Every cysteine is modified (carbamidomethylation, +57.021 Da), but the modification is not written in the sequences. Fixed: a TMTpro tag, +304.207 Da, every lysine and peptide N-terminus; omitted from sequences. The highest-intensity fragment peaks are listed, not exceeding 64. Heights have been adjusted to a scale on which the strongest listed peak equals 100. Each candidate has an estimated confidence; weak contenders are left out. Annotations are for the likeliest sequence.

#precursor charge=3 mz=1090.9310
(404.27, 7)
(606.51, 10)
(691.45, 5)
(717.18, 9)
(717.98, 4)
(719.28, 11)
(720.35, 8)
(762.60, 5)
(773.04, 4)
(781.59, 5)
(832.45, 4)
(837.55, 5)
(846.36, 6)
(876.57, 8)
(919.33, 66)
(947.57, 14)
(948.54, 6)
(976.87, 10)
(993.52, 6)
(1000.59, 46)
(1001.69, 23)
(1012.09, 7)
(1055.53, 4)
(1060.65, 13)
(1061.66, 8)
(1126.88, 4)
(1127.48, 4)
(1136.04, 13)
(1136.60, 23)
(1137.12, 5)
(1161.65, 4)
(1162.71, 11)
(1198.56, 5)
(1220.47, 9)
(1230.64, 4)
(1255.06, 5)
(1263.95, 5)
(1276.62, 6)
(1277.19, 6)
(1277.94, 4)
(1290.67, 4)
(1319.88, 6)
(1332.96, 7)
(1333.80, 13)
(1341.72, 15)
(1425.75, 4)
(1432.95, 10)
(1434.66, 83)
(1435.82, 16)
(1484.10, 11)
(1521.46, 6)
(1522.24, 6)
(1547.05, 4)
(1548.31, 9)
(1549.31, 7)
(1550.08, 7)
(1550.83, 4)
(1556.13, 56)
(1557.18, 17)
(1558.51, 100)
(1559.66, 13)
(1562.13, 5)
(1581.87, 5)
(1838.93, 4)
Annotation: 404.27 -> b1 | 606.51 -> y5 | 691.45 -> b3 | 717.18 -> y10^2+ | 719.28 -> y6 | 762.60 -> b4 | 781.59 -> y11^2+ | 832.45 -> y7 | 876.57 -> b5 | 919.33 -> y13^2+ | 947.57 -> b6 | 948.54 -> b6 13C | 976.87 -> y14^2+ | 1000.59 -> y9 | 1001.69 -> y9 13C | 1012.09 -> y15^2+ | 1055.53 -> y16^2+ | 1060.65 -> b7 | 1061.66 -> b7 13C | 1136.60 -> b15^2+ | 1161.65 -> b8 | 1162.71 -> y18^2+ | 1220.47 -> b17^2+ | 1230.64 -> b9-18 | 1277.19 -> b18^2+ | 1290.67 -> y21^2+ | 1319.88 -> b10 | 1432.95 -> y10 | 1434.66 -> y23^2+ or b11 | 1581.87 -> b12 | 1838.93 -> b14
Proposed sequence: VWTANALTSADFQEKPAIIASCLR - 99%
Modified residues: only the fixed ones; Formula: C134[13C]14H238N34[15N]4O42S; Monoisotopic mass: 3269.7728 Da; Error: -0.5 ppm; Share of listed intensity explained: 53%; Order not fixed by the main ion series: W2-T3, P16-A17, A20-R24

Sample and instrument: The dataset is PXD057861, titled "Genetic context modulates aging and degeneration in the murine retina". The sample is from Mus musculus. The sample: material: retina; mixed conditions: nine mouse strains at 4, 12 and 18 months, both sexes, plus pooled carrier channel. Peptides were produced with trypsin as the protease. Instrument: Orbitrap Eclipse, CID. Fragment m/z values are accurate only to about 0.5.